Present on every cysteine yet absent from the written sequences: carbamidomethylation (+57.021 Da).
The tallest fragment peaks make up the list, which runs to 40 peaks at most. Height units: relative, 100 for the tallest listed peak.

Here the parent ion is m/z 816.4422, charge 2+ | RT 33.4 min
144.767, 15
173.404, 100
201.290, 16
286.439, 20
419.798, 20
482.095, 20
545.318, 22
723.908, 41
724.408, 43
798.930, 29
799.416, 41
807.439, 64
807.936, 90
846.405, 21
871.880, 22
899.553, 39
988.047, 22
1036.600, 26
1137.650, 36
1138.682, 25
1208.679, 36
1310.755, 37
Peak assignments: 545.32 y(4) | 723.91 y(12)++ | 724.41 y(12)++ M+1 | 807.44 precursor-H2O++ | 807.94 precursor-NH3++ | 846.41 b(8) | 899.55 y(7) | 1036.60 y(8) | 1137.65 y(9) | 1208.68 y(10)
Candidate peptides:
1. ANHTATHLLQWALR [0.99]
Modifications: none
Calculated mass: 1630.8692 Da
Error: +0.4 ppm
Backbone bonds with an ion: 7 of 13
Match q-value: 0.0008
Organism: Ferrimicrobium acidiphilum
Measured neutral mass: 1630.870 Da

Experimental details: Sample origin: Ferrimicrobium acidiphilum DSM 19497. Sample details: strain: DSM 19497; material: cells. Digestion was done with trypsin. Fragmentation: HCD; instrument: Orbitrap Fusion.